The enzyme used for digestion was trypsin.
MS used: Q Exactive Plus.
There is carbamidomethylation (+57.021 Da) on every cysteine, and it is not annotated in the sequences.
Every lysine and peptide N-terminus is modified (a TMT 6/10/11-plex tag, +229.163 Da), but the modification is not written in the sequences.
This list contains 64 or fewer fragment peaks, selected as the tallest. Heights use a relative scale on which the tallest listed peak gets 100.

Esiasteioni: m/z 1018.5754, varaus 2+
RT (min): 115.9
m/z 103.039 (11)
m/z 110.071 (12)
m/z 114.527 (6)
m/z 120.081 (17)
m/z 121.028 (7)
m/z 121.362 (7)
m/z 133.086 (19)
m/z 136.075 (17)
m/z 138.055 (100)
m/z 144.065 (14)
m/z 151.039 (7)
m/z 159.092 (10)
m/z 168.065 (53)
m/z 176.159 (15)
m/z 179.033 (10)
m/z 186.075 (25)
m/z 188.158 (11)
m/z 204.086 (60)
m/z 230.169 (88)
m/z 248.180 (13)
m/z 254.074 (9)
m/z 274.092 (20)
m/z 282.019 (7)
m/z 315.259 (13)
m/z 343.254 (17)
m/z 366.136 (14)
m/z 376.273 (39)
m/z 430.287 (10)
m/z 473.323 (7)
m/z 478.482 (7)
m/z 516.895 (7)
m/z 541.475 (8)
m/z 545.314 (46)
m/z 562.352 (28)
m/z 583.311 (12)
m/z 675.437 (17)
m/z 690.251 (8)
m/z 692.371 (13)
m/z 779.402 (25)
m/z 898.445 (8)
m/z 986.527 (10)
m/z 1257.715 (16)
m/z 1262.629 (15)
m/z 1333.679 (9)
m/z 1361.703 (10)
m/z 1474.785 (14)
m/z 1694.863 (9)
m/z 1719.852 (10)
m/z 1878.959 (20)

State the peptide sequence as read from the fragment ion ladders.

Precursor m/z 1018.5754 at 2+ works out to 2035.136 Da neutral mass.

y series, read from the C-terminus, beginning at water plus a proton (19.018):
y1 376.273: +357.255 = K(+229.16)
y2 562.352: +186.079 = W
y3 675.437: +113.085 = L/I
Between the last y ion and the whole peptide (MH+): 1360.71 = residues left unassigned

b ions: N-terminus first, starting mass one proton (1.007):
b1 343.254: +342.247 = L/I with the terminal +229.16
b2 430.287: +87.033 = S
b3 545.314: +115.027 = D
b4 692.371: +147.057 = F
b5 779.402: +87.031 = S
b(n) 1262.629: +483.227 = residues left unassigned
b(n) 1361.703: +99.074 = V
b(n) 1474.785: +113.082 = L/I
MH+ minus water minus the last b ion: 543.35 = a gap, perhaps K(+229.16) + W

The steps fix LSDFS[gap 483.227]VLWK, where a mass stands for residues that they leave open. L stands for leucine or isoleucine, which have the same mass.

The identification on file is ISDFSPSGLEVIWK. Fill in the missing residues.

PSGLE accounts for the 483.227 gap (calc. 483.233).
Total: 2035.140 Da calculated, 2035.136 Da from the precursor.

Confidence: 0.99
Peak assignments: 376.273 -> y1, 562.352 -> y2, 675.437 -> y3, 1257.715 -> y9, 343.254 -> b1, 430.287 -> b2, 545.314 -> b3, 692.371 -> b4, 779.402 -> b5, 1262.629 -> b10, 1361.703 -> b11, 1474.785 -> b12, 315.259 -> a1, 120.081 -> Imm-F, 159.092 -> Imm-W, 230.169 -> intact tag